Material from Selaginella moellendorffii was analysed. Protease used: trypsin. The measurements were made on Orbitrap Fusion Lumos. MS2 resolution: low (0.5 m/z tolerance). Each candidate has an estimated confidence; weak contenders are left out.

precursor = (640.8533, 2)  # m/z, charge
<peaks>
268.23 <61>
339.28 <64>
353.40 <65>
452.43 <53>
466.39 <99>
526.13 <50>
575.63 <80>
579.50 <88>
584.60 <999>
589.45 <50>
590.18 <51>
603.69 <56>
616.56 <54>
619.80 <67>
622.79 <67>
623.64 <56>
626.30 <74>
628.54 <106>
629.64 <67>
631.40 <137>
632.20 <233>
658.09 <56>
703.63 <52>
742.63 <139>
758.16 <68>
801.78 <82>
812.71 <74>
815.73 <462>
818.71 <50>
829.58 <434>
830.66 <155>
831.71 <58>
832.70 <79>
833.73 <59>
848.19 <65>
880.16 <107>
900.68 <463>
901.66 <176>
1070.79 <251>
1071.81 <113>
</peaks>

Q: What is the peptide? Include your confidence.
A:
- LPGLASYIYQR - high, 99%

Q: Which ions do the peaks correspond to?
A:
m/z 466.39: y3
m/z 579.50: y4
m/z 742.63: y5
m/z 829.58: y6
m/z 900.68: y7
m/z 1070.79: y9
m/z 584.60: y10++
m/z 268.23: b3
m/z 452.43: b5
m/z 815.73: b8
m/z 575.63: y10-H2O++
m/z 353.40: a4
m/z 632.20: prec-H2O++
m/z 830.66: y6 13C
m/z 901.66: y7 13C
m/z 1071.81: y9 13C

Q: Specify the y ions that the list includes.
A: y3, y4, y5, y6, y7, y9 and y10.

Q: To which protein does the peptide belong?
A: Citrate synthase (SELMODRAFT_228235, D8RSK2), residues 213 to 223 (other genes whose proteins hold it: 1).